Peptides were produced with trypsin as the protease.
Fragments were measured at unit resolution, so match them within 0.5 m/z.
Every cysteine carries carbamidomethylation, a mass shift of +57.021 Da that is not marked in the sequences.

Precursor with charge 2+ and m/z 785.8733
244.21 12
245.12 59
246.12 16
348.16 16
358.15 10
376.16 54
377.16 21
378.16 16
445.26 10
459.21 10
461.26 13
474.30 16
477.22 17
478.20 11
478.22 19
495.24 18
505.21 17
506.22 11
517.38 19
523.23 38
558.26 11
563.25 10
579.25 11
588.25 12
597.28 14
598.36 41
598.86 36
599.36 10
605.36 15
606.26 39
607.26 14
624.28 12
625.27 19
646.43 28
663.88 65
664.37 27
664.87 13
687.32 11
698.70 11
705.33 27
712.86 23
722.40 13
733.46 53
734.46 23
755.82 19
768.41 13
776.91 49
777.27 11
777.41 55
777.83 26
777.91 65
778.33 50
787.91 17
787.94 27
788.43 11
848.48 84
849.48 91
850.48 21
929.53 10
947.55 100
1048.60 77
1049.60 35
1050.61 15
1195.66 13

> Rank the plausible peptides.
EDMFTVDSETLRK
Reliability: very strong

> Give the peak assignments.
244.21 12 unassigned
245.12 59 b2
246.12 16 unassigned
348.16 16 a3
358.15 10 b3-H2O
376.16 54 b3
377.16 21 unassigned
378.16 16 unassigned
445.26 10 unassigned
459.21 10 unassigned
461.26 13 unassigned
474.30 16 y8++
477.22 17 unassigned
478.20 11 unassigned
478.22 19 unassigned
495.24 18 a4
505.21 17 b4-H2O
506.22 11 unassigned
517.38 19 y4
523.23 38 b4
558.26 11 unassigned
563.25 10 unassigned
579.25 11 unassigned
588.25 12 unassigned
597.28 14 unassigned
598.36 41 y10++
598.86 36 unassigned
599.36 10 unassigned
605.36 15 unassigned
606.26 39 b5-H2O
607.26 14 b5-H2O M+1
624.28 12 b5
625.27 19 unassigned
646.43 28 y5
663.88 65 y11++
664.37 27 unassigned
664.87 13 unassigned
687.32 11 unassigned
698.70 11 unassigned
705.33 27 b6-H2O
712.86 23 unassigned
722.40 13 unassigned
733.46 53 y6
734.46 23 y6 M+1
755.82 19 unassigned
768.41 13 unassigned
776.91 49 precursor-H2O++
777.27 11 unassigned
777.41 55 unassigned
777.83 26 unassigned
777.91 65 unassigned
778.33 50 unassigned
787.91 17 unassigned
787.94 27 unassigned
788.43 11 unassigned
848.48 84 y7
849.48 91 unassigned
850.48 21 unassigned
929.53 10 y8-H2O
947.55 100 y8
1048.60 77 y9
1049.60 35 y9 M+1
1050.61 15 unassigned
1195.66 13 y10

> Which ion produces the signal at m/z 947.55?
Peak at m/z 947.55, assigned y8: the last 8 residues (VDSETLRK), charge 1+.

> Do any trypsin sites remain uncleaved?
The missed-cleavage count is 1, with no cut after R12.

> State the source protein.
Hexokinase-1 (HXK1, P04806), residues 31 to 43.

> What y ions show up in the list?
y4, y5, y6, y7, y8, y9, y10 and y11.